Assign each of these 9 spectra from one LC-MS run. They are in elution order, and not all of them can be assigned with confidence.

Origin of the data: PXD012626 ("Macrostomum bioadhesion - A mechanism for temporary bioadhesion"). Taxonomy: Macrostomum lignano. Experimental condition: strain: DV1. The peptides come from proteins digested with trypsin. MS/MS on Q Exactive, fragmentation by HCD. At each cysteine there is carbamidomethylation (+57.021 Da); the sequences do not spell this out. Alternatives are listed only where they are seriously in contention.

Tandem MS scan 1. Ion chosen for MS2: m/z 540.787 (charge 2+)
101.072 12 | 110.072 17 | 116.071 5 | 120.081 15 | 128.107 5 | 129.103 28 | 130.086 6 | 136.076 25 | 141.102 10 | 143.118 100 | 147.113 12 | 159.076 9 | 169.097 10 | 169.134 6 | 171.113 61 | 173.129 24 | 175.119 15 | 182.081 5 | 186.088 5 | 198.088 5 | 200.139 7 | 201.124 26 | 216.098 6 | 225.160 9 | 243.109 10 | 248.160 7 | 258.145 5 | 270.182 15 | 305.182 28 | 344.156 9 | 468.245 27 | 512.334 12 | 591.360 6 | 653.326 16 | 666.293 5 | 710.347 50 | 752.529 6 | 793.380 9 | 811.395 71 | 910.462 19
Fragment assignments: 101.072 imm(Q), 129.103 y(1)-H2O, 130.086 y(1)-NH3, 136.076 imm(Y), 143.118 a(2), 147.113 y(1), 159.076 int TG, 171.113 b(2), 173.129 int VT-CO, 186.088 int GQ, 198.088 int TGG-H2O, 201.124 int VT, 216.098 int TGG, 243.109 int GGQ, 248.160 y(2), 258.145 int VTG, 270.182 b(3), 305.182 y(3), 344.156 int TGGQ, 468.245 y(4), 653.326 y(6), 710.347 y(7), 793.380 y(8)-H2O, 811.395 y(8), 910.462 y(9)
Best hit: GLVTGGQYGTK (prob. 90%); alternatively GIVTGGQYGTK (prob. 5%)

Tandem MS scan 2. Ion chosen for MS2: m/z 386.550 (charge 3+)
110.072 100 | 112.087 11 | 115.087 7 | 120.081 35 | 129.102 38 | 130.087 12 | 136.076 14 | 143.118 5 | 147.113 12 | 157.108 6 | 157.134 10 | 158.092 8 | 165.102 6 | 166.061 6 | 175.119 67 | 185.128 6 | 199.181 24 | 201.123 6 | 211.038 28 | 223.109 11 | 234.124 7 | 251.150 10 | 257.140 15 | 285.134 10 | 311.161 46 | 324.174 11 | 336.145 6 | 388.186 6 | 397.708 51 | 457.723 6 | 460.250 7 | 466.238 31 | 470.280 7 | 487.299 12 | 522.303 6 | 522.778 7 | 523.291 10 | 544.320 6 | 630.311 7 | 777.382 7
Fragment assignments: 110.072 imm(H), 112.087 imm(R-NH3), 120.081 imm(F), 157.108 y(1)-H2O, 158.092 y(1)-NH3, 175.119 y(1), 199.181 a(2), 251.150 int LH, 257.140 int HF-CO, 285.134 int HF, 311.161 y(7)+++, 324.174 y(5)++, 397.708 y(6)++, 457.723 y(7)-NH3++, 466.238 y(7)++, 470.280 y(4)-NH3, 522.778 y(8)++, 630.311 y(5)-NH3, 777.382 y(6)-NH3
Best hit: LLHFCGVRR (prob. 99%)

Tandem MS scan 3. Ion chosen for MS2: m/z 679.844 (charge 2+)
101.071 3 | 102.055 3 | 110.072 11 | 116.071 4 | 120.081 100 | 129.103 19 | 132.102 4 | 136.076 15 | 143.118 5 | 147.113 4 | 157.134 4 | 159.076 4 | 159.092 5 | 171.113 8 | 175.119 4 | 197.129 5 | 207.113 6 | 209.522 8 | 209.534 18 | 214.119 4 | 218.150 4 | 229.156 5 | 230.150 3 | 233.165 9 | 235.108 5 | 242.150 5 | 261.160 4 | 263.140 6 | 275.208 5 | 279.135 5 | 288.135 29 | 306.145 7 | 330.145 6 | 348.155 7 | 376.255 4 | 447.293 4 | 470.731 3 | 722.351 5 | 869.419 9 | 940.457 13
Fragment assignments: 120.081 imm(F), 129.103 y(1)-H2O, 147.113 y(1), 159.076 b(2), 207.113 int SF-CO, 230.150 int TK, 233.165 int FL-CO, 235.108 int SF, 261.160 int FL, 275.208 y(2), 288.135 b(3)-H2O, 306.145 b(3), 376.255 y(3), 447.293 y(4), 470.731 y(8)++, 722.351 y(6), 869.419 y(7), 940.457 y(8)
Best hit: ASFLAFCDATKK (prob. 99%)

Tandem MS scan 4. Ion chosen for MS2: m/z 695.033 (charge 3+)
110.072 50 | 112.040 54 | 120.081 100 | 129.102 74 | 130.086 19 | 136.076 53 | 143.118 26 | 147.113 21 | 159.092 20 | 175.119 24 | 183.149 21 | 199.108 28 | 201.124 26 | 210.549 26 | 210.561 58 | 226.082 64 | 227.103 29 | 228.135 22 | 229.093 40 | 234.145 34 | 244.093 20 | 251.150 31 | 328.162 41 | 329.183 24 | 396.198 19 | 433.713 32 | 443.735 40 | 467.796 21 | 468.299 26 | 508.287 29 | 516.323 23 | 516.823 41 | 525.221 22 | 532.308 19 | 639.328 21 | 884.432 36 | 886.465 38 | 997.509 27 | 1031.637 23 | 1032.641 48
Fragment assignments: 110.072 imm(H), 129.102 y(1)-H2O, 130.086 y(1)-NH3, 147.113 y(1), 234.145 y(2), 251.150 b(2), 328.162 int QGAA, 329.183 int AAVS, 433.713 b(9)-H2O++, 443.735 y(9)++, 508.287 b(5), 532.308 y(6), 639.328 b(6), 884.432 b(9), 886.465 y(9), 997.509 b(10)
Best hit: HLGSIMSTGLISPEQGAAVSK (prob. 90%)

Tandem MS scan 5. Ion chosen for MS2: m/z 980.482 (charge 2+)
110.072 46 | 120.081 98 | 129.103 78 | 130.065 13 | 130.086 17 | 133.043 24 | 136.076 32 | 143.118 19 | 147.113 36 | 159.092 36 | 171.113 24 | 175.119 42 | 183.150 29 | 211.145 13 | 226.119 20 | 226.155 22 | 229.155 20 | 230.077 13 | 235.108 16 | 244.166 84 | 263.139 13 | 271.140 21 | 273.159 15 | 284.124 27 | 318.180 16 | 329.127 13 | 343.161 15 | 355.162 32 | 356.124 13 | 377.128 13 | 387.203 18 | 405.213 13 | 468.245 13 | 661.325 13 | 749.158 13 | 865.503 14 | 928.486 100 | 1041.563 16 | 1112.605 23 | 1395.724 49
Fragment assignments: 120.081 imm(F), 133.043 imm(C(cam)), 143.118 a(2), 171.113 b(2), 175.119 y(1), 271.140 int QAA, 284.124 int PAD, 318.180 b(3), 329.127 int CPA, 355.162 int PADA, 387.203 b(4)-H2O, 405.213 b(4), 468.245 int PADAL, 661.325 y(6), 928.486 y(9), 1041.563 y(10), 1112.605 y(11), 1395.724 y(14)
Best hit: VAFSCPADALPGIQAASER (prob. 99%)

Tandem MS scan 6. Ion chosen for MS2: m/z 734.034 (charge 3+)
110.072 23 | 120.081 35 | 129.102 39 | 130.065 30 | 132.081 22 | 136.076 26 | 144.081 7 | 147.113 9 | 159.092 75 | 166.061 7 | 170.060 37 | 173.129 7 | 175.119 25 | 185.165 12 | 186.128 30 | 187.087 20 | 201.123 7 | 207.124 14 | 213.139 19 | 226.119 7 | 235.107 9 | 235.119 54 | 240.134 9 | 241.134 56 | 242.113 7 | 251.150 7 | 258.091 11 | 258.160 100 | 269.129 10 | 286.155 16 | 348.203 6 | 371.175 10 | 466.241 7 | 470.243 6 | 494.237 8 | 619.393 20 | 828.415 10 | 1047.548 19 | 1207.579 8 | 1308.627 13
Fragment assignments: 110.072 imm(H), 120.081 imm(F), 159.092 imm(W), 173.129 int VT-CO, 175.119 y(1), 201.123 int VT, 207.124 int PH-CO, 235.119 int PH, 251.150 int HL, 258.091 int CP, 258.160 a(2), 286.155 b(2), 348.203 int PHL, 619.393 y(5), 828.415 y(14)++, 1047.548 y(9), 1207.579 y(10), 1308.627 y(11)
Best hit: WVTSAPHLTCPTDDAFLLR (prob. 90%)

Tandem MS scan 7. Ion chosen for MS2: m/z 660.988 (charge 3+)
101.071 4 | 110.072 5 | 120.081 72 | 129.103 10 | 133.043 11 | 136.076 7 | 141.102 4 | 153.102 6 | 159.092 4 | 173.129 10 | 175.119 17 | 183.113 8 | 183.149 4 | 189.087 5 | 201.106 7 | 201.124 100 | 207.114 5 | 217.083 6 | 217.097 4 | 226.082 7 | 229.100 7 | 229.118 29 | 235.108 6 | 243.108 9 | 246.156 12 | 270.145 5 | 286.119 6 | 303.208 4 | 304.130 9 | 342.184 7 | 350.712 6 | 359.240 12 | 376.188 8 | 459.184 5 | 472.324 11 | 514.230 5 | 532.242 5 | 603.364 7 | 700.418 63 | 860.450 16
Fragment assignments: 101.071 imm(Q), 120.081 imm(F), 133.043 imm(C(cam)), 175.119 y(1), 189.087 int SE-CO, 201.106 int PM-CO, 201.124 a(2), 207.114 int FS-CO, 217.083 int SE, 217.097 int FS-H2O, 229.100 int PM, 229.118 b(2), 235.108 int FS, 243.108 int NQ, 246.156 y(2), 342.184 int PML, 350.712 y(6)++, 359.240 y(3), 376.188 b(3), 459.184 int SENQ, 472.324 y(4), 532.242 b(5)-H2O, 603.364 y(5), 700.418 y(6), 860.450 y(7)
Best hit: DLFSSISENQCPMLLAR (prob. 99%)

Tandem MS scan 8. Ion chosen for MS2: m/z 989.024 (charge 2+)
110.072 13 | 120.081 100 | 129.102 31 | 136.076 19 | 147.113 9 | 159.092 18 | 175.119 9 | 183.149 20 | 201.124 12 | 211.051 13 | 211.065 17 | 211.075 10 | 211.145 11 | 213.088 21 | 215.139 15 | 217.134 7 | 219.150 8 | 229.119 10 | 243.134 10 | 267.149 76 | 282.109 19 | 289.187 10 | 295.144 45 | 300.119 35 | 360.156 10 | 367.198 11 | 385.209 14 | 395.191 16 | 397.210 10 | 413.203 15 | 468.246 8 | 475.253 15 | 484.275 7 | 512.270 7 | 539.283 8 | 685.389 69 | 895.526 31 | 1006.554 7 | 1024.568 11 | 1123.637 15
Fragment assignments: 120.081 imm(F), 129.102 y(1)-H2O, 147.113 y(1), 183.149 int PI-CO, 201.124 y(2)-NH3, 211.145 int PI, 213.088 int PD, 229.119 int VE, 267.149 a(2), 282.109 int PDS-H2O, 289.187 y(3), 295.144 b(2), 300.119 int PDS, 360.156 int FPD, 397.210 int PIGE, 413.203 int PDSI, 468.246 int PIGEA, 475.253 y(5), 512.270 int PDSIV, 539.283 int PIGEAA, 685.389 y(7), 895.526 y(9), 1006.554 y(10)-H2O, 1024.568 y(10), 1123.637 y(11)
Best hit: FFFPDSIVEPIPIGEAAK (prob. 90%)

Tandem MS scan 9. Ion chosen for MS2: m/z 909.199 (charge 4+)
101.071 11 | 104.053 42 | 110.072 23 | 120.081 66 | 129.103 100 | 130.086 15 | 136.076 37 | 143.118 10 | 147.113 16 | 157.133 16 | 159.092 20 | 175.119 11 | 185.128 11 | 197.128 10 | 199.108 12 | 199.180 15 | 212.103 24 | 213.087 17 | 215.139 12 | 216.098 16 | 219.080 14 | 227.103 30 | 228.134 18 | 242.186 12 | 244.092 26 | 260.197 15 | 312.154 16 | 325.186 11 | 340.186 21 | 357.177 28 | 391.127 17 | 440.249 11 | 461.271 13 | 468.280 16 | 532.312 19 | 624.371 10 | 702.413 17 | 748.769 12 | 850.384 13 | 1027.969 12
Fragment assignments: 104.053 imm(M), 129.103 y(1)-H2O, 130.086 y(1)-NH3, 136.076 imm(Y), 147.113 y(1), 242.186 y(2)-H2O, 260.197 y(2), 312.154 int PDV, 340.186 int PEL, 357.177 int INE, 391.127 b(4), 440.249 int KPDV, 461.271 y(4), 468.280 int PELK, 532.312 y(5), 702.413 y(7), 1027.969 y(18)++
Best hit: GDMSPELKPDVLALINEICAEYKDDDGIASNLK (prob. 60%)